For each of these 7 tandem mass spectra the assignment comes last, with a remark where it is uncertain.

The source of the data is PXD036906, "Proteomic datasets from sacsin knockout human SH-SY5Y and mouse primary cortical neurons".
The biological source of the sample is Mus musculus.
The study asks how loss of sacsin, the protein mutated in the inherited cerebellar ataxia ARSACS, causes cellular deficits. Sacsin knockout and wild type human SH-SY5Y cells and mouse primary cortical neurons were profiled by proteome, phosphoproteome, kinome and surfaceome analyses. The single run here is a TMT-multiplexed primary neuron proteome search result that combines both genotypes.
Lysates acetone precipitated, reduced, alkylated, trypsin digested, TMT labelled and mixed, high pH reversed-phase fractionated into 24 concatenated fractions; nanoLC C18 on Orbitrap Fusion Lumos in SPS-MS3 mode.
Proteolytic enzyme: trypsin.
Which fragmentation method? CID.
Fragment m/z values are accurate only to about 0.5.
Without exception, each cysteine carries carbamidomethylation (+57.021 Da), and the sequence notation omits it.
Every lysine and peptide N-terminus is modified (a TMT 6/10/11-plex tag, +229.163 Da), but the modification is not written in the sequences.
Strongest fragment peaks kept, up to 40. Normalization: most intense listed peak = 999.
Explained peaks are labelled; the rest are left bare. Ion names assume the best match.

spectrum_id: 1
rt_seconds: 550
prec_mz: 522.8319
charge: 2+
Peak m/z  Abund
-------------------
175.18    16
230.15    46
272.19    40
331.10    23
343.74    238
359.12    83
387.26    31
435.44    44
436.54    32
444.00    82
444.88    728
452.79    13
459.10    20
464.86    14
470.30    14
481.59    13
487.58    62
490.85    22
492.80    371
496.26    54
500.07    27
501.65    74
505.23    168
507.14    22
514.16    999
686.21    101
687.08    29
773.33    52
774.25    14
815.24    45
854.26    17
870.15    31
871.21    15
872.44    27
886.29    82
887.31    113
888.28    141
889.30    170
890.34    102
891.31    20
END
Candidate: unassigned

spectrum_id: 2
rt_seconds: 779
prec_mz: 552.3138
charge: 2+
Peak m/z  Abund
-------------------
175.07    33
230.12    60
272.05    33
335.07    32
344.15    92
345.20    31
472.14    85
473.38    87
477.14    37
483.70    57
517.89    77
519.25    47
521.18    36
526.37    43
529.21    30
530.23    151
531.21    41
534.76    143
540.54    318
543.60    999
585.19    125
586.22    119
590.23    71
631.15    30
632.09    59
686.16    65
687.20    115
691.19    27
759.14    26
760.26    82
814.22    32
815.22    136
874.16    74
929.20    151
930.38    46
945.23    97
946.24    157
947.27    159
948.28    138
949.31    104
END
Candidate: no confident match

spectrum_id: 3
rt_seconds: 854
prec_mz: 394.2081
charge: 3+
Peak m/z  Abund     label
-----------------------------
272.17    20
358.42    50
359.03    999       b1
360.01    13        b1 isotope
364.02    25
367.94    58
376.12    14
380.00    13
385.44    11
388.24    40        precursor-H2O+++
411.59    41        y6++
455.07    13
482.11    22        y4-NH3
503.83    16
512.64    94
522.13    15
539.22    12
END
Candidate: EYCARPR
Assignment confidence: tentative, 50%
Next best: another sequence or form - tentative, 50%

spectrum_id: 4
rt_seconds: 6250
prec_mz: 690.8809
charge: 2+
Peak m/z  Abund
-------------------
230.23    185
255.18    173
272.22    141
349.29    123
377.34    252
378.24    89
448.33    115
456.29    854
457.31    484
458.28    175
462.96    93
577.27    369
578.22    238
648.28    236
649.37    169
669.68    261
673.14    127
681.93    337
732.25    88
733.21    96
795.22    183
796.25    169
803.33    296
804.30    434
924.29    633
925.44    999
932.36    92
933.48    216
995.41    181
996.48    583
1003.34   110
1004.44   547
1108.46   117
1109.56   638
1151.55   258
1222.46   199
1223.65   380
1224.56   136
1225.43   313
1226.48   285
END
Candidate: no peptide assigned

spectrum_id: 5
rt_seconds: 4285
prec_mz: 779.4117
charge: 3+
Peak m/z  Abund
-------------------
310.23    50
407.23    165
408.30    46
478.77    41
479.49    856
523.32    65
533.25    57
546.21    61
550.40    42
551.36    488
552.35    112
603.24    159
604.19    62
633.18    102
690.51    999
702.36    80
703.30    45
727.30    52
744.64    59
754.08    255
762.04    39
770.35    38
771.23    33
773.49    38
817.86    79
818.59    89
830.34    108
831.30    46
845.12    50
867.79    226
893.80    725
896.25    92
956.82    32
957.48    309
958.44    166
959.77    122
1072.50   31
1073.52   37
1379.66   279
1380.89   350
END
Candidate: unidentified

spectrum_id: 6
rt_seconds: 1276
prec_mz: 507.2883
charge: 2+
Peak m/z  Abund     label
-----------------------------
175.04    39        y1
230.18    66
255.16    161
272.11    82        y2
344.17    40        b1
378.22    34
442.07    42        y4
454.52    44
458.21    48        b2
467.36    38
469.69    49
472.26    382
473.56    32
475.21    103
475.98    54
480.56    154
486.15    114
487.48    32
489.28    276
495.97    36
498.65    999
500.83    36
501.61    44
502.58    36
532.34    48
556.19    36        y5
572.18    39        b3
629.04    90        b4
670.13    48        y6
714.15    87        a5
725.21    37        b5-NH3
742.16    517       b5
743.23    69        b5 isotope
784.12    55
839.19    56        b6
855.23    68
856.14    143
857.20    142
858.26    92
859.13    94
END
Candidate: NNNGLPR
Assignment confidence: good, 90%
Next best: -

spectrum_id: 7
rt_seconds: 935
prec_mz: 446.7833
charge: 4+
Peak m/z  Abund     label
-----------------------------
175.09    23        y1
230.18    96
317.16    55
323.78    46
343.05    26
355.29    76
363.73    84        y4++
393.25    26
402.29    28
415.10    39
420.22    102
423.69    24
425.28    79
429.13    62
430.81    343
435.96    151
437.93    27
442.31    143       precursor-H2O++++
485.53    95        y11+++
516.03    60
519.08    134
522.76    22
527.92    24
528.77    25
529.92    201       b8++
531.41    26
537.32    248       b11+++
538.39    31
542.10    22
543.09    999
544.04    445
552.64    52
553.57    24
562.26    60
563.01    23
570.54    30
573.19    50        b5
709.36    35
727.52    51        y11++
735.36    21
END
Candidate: TGGAGAGKPPKR
Assignment confidence: good, 85%
Next best: another sequence or form - speculative, 15%